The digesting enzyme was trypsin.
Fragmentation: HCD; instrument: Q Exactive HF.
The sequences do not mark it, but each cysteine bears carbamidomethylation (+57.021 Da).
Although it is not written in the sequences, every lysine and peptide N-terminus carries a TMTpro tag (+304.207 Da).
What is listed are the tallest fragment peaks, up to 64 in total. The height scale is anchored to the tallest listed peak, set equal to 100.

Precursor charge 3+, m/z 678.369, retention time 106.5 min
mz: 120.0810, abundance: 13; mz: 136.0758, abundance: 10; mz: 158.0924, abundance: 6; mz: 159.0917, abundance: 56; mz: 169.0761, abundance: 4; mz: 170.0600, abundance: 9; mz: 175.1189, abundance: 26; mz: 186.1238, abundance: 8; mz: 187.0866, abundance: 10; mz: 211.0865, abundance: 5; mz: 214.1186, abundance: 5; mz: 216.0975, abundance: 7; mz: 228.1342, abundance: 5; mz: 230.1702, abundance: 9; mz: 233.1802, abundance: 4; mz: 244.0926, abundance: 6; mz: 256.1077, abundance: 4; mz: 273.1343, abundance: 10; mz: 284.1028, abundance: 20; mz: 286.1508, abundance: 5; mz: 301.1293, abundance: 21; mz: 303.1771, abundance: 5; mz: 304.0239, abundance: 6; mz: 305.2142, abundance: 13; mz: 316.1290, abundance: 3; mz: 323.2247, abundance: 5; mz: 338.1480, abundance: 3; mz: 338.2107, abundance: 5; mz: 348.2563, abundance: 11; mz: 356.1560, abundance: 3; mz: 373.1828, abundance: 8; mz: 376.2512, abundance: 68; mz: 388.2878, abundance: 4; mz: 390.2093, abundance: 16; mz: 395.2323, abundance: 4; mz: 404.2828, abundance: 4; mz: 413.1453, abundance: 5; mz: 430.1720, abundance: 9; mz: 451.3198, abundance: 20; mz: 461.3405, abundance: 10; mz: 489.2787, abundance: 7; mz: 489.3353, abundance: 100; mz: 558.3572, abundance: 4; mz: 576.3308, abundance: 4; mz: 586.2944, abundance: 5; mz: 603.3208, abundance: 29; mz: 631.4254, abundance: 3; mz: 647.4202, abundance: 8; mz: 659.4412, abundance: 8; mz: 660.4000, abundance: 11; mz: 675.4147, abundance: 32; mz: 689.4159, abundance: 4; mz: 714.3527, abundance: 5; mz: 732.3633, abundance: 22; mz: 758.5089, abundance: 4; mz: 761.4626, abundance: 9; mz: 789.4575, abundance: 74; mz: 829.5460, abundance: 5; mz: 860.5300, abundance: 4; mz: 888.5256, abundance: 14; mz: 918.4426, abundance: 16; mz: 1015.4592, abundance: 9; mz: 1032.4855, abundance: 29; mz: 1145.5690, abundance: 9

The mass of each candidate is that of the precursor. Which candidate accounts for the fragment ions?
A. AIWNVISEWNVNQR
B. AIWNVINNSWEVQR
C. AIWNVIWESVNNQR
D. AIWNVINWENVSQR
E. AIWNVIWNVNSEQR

Best fit: D
Matched b and y ions stand at 9 for A, 10 for B, 9 for C, 14 for D and 10 for E.

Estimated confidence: firm, 99%
Peak labels: y1-NH3 at 158.0924, W immonium at 159.0917, y1 at 175.1189, int(NV-CO) at 186.1238, int(NV) at 214.1186, int(SQ) at 216.0975, int(IN) at 228.1342, int(EN) at 244.0926, int(WN-CO) at 273.1343, y2-NH3 at 286.1508, int(WN) at 301.1293, y2 at 303.1771, tag ion at 305.2142, int(WE) at 316.1290, a1 at 348.2563, y3-NH3 at 373.1828, b1 at 376.2512, y3 at 390.2093, int(NWE) at 430.1720, a2 at 461.3405, y4 at 489.2787, b2 at 489.3353, y5-NH3 at 586.2944, y5 at 603.3208, a3 at 647.4202, b3 at 675.4147, y6-H2O at 714.3527, y6 at 732.3633, a4 at 761.4626, b4 at 789.4575, a5 at 860.5300, b5 at 888.5256, y7 at 918.4426, y8-NH3 at 1015.4592, y8 at 1032.4855, y9 at 1145.5690